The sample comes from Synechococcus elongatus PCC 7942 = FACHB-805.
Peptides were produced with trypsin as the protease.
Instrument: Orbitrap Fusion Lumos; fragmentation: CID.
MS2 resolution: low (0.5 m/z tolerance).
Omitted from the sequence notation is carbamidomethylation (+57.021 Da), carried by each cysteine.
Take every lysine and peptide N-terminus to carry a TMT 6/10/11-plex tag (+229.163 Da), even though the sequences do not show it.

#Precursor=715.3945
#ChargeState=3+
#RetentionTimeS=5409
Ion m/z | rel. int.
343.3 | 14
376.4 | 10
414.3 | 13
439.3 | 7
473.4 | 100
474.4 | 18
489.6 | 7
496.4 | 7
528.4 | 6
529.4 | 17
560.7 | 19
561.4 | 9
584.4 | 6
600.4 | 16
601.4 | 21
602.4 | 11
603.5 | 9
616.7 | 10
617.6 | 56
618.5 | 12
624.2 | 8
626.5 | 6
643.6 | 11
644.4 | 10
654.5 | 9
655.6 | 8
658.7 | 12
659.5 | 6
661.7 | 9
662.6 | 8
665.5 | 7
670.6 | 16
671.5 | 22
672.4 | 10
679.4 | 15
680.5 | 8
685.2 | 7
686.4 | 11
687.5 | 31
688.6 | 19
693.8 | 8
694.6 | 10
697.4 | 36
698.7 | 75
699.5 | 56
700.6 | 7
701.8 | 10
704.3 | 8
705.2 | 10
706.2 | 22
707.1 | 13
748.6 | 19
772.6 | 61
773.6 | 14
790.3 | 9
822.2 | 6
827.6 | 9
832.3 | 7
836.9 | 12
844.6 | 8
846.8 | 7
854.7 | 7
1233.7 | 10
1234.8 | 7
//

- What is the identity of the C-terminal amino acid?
  Lysine, written K.

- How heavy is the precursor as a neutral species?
  In daltons, 2143.162, from (m/z − 1.00728) × 3.

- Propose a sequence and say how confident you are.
  AIETEAFELYFQPK (confident, 99%)

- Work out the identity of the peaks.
  376.4 y1 +K, 473.4 y2 +P, 601.4 y3 +Q, 748.6 y4 +F, 686.4 y9^2, 414.3 b2 +AI, 844.6 b6, 496.4 b7^2 +F, 1233.7 b9 +EL, 617.6 b9^2, 698.7 b10^2 +Y, 772.6 b11^2 +F, 584.4 y3-NH3, 626.5 b4-H2O, 827.6 b12-H2O^2, 474.4 y2 iso1, 602.4 y3 iso1, 1234.8 b9 iso1